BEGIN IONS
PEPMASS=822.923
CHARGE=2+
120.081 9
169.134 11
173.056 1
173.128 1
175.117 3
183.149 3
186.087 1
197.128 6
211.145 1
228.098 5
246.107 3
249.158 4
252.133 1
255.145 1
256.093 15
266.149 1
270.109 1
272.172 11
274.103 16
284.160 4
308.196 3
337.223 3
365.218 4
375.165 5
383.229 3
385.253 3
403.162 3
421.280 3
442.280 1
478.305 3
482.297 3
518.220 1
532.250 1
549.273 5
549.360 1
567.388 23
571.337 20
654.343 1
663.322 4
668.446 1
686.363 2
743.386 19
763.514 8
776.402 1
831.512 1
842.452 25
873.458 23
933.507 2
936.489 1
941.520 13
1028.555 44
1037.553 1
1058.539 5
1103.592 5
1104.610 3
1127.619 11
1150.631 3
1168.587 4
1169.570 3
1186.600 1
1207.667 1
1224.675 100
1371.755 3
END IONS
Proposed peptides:
- DGTFPVSVVGDWIPR | confident, 99%
Elemental formula: C76H113N19O22; Calculated monoisotopic mass: 1643.8308 Da; Observed mass: 1643.831 Da
Fragment assignments: Imm-F = 120.08 | int(PV-CO) = 169.13 | b2 = 173.06 | y1 = 175.12 | int(IP-CO) = 183.15 | int(PV) = 197.13 | int(IP) = 211.15 | a3 = 246.11 | y2-NH3 = 255.15 | b3-H2O = 256.09 | int(PVS-H2O) = 266.15 | y2 = 272.17 | b3 = 274.10 | int(PVS) = 284.16 | int(PVSV) = 383.23 | y3 = 385.25 | b4-H2O = 403.16 | int(PVSVV) = 482.30 | b5 = 518.22 | y4 = 571.34 | y5 = 686.36 | y6 = 743.39 | y7 = 842.45 | y8 = 941.52 | y9 = 1028.56 | y10 = 1127.62 | y11 = 1224.68 | y12 = 1371.76

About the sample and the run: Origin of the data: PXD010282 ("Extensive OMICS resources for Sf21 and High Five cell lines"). Species in the dataset: Spodoptera frugiperda and Trichoplusia ni. Experimental condition: strain: High Five; material: cells; extract: tryptic peptides, high pH reversed-phase prefractionated; method: MaxQuant Andromeda peak list, HCD FTMS. Cleaved with trypsin. Multiply charged fragments may be listed at their singly charged m/z, since the data were charge-deconvoluted.